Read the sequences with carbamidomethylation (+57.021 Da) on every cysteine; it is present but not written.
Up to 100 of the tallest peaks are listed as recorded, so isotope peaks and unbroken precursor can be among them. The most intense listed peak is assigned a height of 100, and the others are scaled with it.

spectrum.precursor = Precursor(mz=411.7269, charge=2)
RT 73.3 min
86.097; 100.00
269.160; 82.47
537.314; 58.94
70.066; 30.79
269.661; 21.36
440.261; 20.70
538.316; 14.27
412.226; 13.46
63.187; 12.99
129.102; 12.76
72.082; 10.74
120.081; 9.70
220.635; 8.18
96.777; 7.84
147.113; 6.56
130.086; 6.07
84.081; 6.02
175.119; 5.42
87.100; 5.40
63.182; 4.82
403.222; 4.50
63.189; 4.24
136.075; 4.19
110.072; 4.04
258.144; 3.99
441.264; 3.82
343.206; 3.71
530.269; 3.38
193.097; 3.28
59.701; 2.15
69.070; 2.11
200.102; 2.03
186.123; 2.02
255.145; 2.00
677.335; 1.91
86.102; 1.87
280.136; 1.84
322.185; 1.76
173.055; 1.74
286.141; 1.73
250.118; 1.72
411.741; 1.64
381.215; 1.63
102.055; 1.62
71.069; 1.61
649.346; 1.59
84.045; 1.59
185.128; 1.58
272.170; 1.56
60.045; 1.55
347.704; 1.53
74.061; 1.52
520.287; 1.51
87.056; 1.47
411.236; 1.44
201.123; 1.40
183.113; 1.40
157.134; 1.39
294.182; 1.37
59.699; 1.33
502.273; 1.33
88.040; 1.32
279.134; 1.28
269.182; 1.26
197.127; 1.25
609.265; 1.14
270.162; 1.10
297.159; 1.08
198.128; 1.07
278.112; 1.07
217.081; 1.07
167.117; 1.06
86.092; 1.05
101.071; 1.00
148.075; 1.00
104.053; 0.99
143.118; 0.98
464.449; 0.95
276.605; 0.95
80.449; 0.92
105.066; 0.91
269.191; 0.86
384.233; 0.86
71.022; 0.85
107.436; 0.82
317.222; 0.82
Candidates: {"DGIPPAPR": "99%"}
PTMs: none
Formula: C36H59N11O11
Share of listed intensity explained: 67%
Cleavages seen: 6 of 7
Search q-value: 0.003
Peptide ends: one end was not made by the enzyme
Residues the ladder does not order: D1-G2
Identified fragments: 70.066 P immonium | 71.069 P immonium 13C | 86.097 L/I immonium | 87.100 L/I immonium 13C | 88.040 a1 | 173.055 b2 | 175.119 y1 | 220.635 y4++ | 255.145 y2-NH3 | 258.144 a3 | 269.160 y5++ | 269.661 y5++ 13C | 270.162 y5++ 13C2 | 272.170 y2 | 286.141 b3 | 343.206 y3 | 440.261 y4 | 441.264 y4 13C | 520.287 y5-NH3 | 537.314 y5 | 538.316 y5 13C

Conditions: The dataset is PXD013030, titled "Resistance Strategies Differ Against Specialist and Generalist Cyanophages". Sample conditions: organism: Synechococcus; treatment: cyanophage infection. Proteolysis was carried out with trypsin. The measurements used Q Exactive as the mass spectrometer and HCD for fragmentation.